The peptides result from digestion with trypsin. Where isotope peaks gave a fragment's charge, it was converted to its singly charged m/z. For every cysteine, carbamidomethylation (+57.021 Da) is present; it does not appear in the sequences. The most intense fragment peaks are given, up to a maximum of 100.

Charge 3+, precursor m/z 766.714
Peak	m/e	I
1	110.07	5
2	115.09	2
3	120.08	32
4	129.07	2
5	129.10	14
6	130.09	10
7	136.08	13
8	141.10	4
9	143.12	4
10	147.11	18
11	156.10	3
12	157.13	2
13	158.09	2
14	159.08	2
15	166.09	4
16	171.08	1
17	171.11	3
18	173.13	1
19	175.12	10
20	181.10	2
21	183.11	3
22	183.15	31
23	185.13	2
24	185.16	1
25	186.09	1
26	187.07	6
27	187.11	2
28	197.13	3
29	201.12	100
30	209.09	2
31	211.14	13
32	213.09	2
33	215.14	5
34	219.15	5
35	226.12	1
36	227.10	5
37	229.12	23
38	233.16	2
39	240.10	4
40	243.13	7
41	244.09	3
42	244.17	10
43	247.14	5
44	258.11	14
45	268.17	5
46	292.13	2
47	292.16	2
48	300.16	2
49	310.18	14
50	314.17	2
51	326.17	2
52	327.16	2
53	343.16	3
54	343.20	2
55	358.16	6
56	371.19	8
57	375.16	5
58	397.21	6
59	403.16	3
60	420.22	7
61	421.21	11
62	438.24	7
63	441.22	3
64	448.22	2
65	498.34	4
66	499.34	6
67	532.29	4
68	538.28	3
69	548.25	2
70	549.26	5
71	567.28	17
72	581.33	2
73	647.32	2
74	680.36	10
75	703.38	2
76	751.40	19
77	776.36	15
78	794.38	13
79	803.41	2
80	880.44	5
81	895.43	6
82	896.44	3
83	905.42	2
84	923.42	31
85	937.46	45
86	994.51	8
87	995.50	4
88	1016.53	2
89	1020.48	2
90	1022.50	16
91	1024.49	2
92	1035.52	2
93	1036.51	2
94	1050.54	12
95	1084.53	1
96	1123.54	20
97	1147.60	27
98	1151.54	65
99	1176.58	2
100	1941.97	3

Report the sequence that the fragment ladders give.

From precursor m/z 766.714 and charge 3+, the neutral mass comes to 2297.120 Da.

y series read C-terminus first; origin at water plus a proton (19.018):
y1 147.11: +128.09 = K
y2 310.18: +163.07 = Y
y3 438.24: +128.06 = Q
y4 567.28: +129.04 = E
y5 680.36: +113.08 = L/I
y6 751.40: +71.04 = A
y7 880.44: +129.04 = E
y8 937.46: +57.02 = G
y9 1050.54: +113.08 = L/I
y10 1147.60: +97.06 = P
Interval from the last y ion to the full peptide (MH+): 1150.53 = a gap (residues unknown)

b series, N-terminal end first, starting from the mass of a proton (1.007):
b2 229.12: +228.11 = a gap that fits D + L/I, or E + V, or M + P (order open)
b3 358.16: +129.04 = E
b ion 776.36: +418.20 = a gap (residues unknown)
b ion 923.42: +147.06 = F
b ion 1022.50: +99.08 = V
b ion 1151.54: +129.04 = E

Putting the steps together: [228.11]E[418.20]FVEPLGEALEQYK. This is not a full sequence. L stands for leucine or isoleucine, which have the same mass.

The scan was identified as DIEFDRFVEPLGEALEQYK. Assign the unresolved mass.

228.11: DI, 228.111 by calculation
418.20: FDR, 418.196 by calculation
Total: 2297.122 Da calculated, 2297.120 Da from the precursor.

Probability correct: 99%
Marked peaks: 120.08 immonium F, 129.10 y1-H2O+, 130.09 y1-NH3+, 136.08 immonium Y, 143.12 internal LG-CO, 147.11 y1+, 157.13 internal AL-CO, 159.08 internal GE-CO, 171.11 internal LG, 183.15 internal PL-CO, 185.13 internal AL, 187.07 internal GE, 201.12 a2+, 209.09 internal EP-H2O, 211.14 internal PL, 215.14 internal IE-CO, 219.15 internal FV-CO, 227.10 internal EP, 229.12 b2+, 240.10 internal EQ-H2O, 243.13 internal IE, 247.14 internal FV, 258.11 internal EQ, 268.17 internal PLG, 292.13 internal QY, 292.16 y2-H2O+, 300.16 internal LGE, 310.18 y2+, 314.17 internal EAL, 326.17 internal VEP, 358.16 b3+, 371.19 internal LEQ, 397.21 internal EPLG, 420.22 y3-H2O+, 421.21 y3-NH3+, 438.24 y3+, 532.29 internal RFVE, 549.26 y4-H2O+, 567.28 y4+, 581.33 internal PLGEAL, 680.36 y5+, 751.40 y6+, 776.36 b6+, 880.44 y7+, 895.43 a7+, 905.42 b7-H2O+, 923.42 b7+, 937.46 y8+, 1022.50 b8+, 1035.52 y17++, 1050.54 y9+, 1123.54 a9+, 1147.60 y10+, 1151.54 b9+